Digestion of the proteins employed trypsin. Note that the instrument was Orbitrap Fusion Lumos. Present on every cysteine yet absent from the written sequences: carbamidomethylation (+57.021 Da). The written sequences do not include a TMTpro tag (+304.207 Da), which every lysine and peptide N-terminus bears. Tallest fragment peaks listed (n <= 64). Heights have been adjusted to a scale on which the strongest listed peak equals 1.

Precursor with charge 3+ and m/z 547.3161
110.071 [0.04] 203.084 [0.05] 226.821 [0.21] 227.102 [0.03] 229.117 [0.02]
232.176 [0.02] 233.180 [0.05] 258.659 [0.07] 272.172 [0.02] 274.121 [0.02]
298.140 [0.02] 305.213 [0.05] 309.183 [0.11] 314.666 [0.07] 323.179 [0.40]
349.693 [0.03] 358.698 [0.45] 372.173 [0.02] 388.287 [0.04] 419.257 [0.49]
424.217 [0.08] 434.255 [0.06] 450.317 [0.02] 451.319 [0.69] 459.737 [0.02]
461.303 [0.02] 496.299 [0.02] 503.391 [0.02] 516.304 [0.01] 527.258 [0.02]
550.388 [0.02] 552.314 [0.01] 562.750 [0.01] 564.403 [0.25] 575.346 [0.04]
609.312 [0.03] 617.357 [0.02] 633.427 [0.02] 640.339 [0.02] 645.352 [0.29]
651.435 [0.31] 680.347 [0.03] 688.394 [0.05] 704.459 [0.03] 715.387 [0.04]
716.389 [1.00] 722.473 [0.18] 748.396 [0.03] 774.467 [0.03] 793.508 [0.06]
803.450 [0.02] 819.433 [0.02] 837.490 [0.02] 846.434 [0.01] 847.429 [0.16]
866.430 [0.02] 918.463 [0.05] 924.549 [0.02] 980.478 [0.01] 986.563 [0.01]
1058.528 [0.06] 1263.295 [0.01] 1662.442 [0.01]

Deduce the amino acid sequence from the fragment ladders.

Precursor record: m/z 547.3161 | charge 3+ | neutral mass 1638.926 Da.

y-ion series, C-terminus onward, starting at 19.018 (water plus a proton):
y1 451.319: +432.301 = K(+304.21)
y2 564.403: +113.084 = L/I
y3 651.435: +87.032 = S
y4 722.473: +71.038 = A
y5 793.508: +71.035 = A
y6 924.549: +131.041 = M
Taking the last y ion from MH+ leaves 715.38 = an unresolved gap

From the N-terminus, the b series, with one proton (1.007) as its origin:
b1 419.257: +418.250 = N with the terminal +304.21
b2 516.304: +97.047 = P
b3 645.352: +129.048 = E
b4 716.389: +71.037 = A
b5 847.429: +131.040 = M
b6 918.463: +71.034 = A

NPEAMAASLK is the matched peptide, and its calculated mass is 1638.926 Da. The steps do not tell L from I, so the letters chosen there are not shown by the ladders.

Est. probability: 99%
Ions assigned: [(203.08, "int. AM"), (227.10, "int. PE"), (274.12, "int. AMA"), (298.14, "int. PEA"), (305.21, "intact tag"), (419.26, "b1"), (451.32, "y1"), (516.30, "b2"), (564.40, "y2"), (617.36, "a3"), (633.43, "y3-H2O"), (645.35, "b3"), (651.44, "y3"), (688.39, "a4"), (704.46, "y4-H2O"), (716.39, "b4"), (722.47, "y4"), (793.51, "y5"), (819.43, "a5"), (847.43, "b5"), (918.46, "b6"), (924.55, "y6"), (1058.53, "b8-H2O")]